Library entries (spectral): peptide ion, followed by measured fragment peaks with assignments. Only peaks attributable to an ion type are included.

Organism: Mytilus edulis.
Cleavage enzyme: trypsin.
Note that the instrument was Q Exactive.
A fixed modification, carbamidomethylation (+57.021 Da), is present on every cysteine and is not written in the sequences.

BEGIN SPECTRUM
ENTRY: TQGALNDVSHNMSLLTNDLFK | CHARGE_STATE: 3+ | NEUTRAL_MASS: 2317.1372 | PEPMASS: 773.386
 mass/charge       I(rel)        label
     230.113           77           b2
     287.134           26           b3
     294.179           48           y2
     331.124           50 internal TND
     343.158           18 internal LND
     407.266           18           y3
     444.211           15 internal LTND
     737.381          100           y6
     760.375           22        y13^2
     850.464           66           y7
    1045.008           28        y19^2
    1050.582           82           y9
    1181.631           55          y10
    1295.671           46          y11
    1432.712           30          y12
    1519.756           20          y13
END SPECTRUM
Probability: 0.99

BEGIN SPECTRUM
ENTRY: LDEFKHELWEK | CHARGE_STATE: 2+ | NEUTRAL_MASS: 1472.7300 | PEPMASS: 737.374
 mass/charge       I(rel)        label
     102.055           19        imm E
     110.071           32        imm H
     129.102          100       y1-H2O
     130.086           45       y1-NH3
     147.113           75           y1
     159.091           31        imm W
     201.123           26           a2
     229.118           46           b2
     258.144           37       y2-H2O
     276.152           23           y2
     462.234           32           y3
     575.319           20           y4
     704.352           30           y5
     752.379           22       b6-H2O
     841.421           52           y6
     899.414           24           b7
     969.522           23           y7
    1012.502           19           b8
END SPECTRUM
Probability: 0.99

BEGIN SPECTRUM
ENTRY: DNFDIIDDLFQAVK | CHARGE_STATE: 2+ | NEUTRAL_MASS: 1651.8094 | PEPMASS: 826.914
 mass/charge       I(rel)        label
     120.080           50        imm F
     129.102            6       y1-H2O
     130.085            7       y1-NH3
     147.112           16           y1
     201.123            8 internal DI-CO
     202.081           19           a2
     212.065           16       b2-H2O
     213.049           19       b2-NH3
     229.117           21  internal DI
     230.076          100           b2
     246.180            6           y2
     263.101           14  internal FD
     276.132            7  internal FQ
     317.217           14           y3
     344.146           25 internal IDD
     347.171            5 internal FQA
     360.117           19       b3-NH3
     376.187            7 internal FDI
     377.143           17           b3
     428.251            7       y4-NH3
     445.275           23           y4
     457.227            6 internal DIID
     475.144           29       b4-NH3
     491.211           16 internal DDLF
     492.168           62           b4
     588.227            7       b5-NH3
     592.341           19           y5
     605.252           16           b5
     705.423           18           y6
     820.452           27           y7
     935.483           85           y8
    1048.565           99           y9
    1161.647           28          y10
    1276.668           33          y11
END SPECTRUM
Probability: 0.99

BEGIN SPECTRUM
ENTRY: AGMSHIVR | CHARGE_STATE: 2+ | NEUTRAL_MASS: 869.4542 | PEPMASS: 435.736
 mass/charge       I(rel)        label
      72.081           26        imm V
      86.097           18      imm L/I
     101.071           19           a2
     104.053          100        imm M
     110.072           47        imm H
     112.087            4    imm R-NH3
     129.066           18           b2
     158.092            9       y1-NH3
     161.074           13 internal GM-CO
     175.119           68           y1
     189.070            4  internal GM
     197.103            3 internal SH-CO
     207.088            3 internal SH-H2O
     219.079            4  internal MS
     223.155            4 internal HI-CO
     225.098           22  internal SH
     251.149            9  internal HI
     260.105            4           b3
     262.669           54         y4^2
     274.187           28           y2
     297.178            8     y5-H2O^2
     306.184           49         y5^2
     338.182           10 internal SHI
     371.705           19         y6^2
     387.271           55           y3
     391.210           10     y7-H2O^2
     400.215           51         y7^2
     507.306            4       y4-NH3
     524.330           51           y4
     593.351            3       y5-H2O
     611.361           80           y5
     742.401           18           y6
     799.423           13           y7
END SPECTRUM
Probability: 0.99

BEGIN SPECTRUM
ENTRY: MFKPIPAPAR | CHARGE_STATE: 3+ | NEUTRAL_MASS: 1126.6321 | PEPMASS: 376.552
 mass/charge       I(rel)        label
      84.081           26    imm K-NH3
      86.097           74      imm L/I
     104.053           34        imm M
     112.087            4    imm R-NH3
     120.081          100        imm F
     141.102           16 internal PA-CO
     158.092            6       y1-NH3
     169.097           14  internal PA
     172.107            7         y3^2
     175.119           51           y1
     183.149           23 internal PI-CO
     211.144            4  internal PI
     229.129            4       y2-NH3
     246.156            6           y2
     251.124           10           a2
     256.154            6         y5^2
     276.170            5  internal FK
     326.181           11       y3-NH3
     339.239            6 internal KPI
     343.208           54           y3
     414.245           18           y4
     504.263            3           b4
     511.298           41           y5
     617.345            3           b5
     721.433           12           y7
END SPECTRUM
Probability: 0.99